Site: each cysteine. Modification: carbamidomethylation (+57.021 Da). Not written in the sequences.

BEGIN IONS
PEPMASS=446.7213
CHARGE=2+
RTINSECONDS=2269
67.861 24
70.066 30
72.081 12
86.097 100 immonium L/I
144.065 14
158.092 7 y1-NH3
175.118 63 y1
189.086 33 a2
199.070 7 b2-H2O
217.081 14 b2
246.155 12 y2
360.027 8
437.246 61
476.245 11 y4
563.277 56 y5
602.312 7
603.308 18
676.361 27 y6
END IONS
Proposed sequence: DTLSTEAR
Estimated confidence: 99%
Could also be: none close
Theoretical neutral mass: 891.4298 Da
Matched intensity: 66%
Backbone bonds with an ion: 5 of 7
Source protein: Bifunctional purine biosynthesis protein PurH (purH, Q88DK3)
Location: 203-210
Residues whose order the peaks leave open: D1-T2, T5-E6

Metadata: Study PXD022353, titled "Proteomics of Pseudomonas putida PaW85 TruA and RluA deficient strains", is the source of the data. The sample is from Pseudomonas putida KT2440. Proteins were proteolysed with trypsin. Mass spectrometer used: LTQ Orbitrap XL.